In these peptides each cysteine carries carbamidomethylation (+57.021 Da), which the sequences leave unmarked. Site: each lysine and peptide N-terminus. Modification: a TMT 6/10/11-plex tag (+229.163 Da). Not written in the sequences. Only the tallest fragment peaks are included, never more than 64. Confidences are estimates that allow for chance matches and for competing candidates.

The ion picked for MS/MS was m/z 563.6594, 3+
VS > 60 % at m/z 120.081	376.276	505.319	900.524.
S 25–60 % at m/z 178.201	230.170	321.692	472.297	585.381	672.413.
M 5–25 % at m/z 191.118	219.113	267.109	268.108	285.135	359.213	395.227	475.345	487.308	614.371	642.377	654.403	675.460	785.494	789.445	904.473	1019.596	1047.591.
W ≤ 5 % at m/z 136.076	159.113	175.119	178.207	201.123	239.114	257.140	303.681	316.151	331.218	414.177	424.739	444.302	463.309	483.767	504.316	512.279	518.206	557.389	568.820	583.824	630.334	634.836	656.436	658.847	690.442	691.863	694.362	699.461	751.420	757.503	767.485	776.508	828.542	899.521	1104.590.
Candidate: ELLSLDFHEK (0.99)
PTMs: only the fixed ones | Mass error: +0.8 ppm | Share of listed intensity explained: 80% | Protein: Prolyl 3-hydroxylase OGFOD1 (Ogfod1, Q3U0K8) | Organism: Mus musculus | Precursor neutral mass: 1687.956 Da
Marked peaks:
- 120.08: immonium F
- 201.12: internal-LS
- 230.17: cleaved tag
- 239.11: internal-HE-CO
- 257.14: internal-FH-CO
- 267.11: internal-HE
- 285.14: internal-FH
- 316.15: internal-SLD
- 321.69: y3++
- 331.22: a1
- 359.21: b1
- 376.28: y1
- 395.23: y4++
- 414.18: internal-FHE
- 444.30: a2
- 472.30: b2
- 487.31: y2-H2O
- 505.32: y2
- 557.39: a3
- 583.82: b8-H2O++
- 585.38: b3
- 642.38: y3
- 654.40: b4-H2O
- 672.41: b4
- 757.50: a5
- 767.49: b5-H2O
- 785.49: b5
- 789.45: y4
- 900.52: b6
- 904.47: y5
- 1019.60: a7
- 1047.59: b7
- 1104.59: y7

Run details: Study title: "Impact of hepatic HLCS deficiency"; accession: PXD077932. Organism: Mus musculus. The sample: run type: fraction series; material: liver; genotype: Hlcs floxed; time: 24 h fasted; tmt mix: eGFP-injected control and iCre-injected Hlcs liver knockout; fraction: 6. Proteolysis was carried out with trypsin. Data were collected with HCD fragmentation on Orbitrap Fusion Lumos.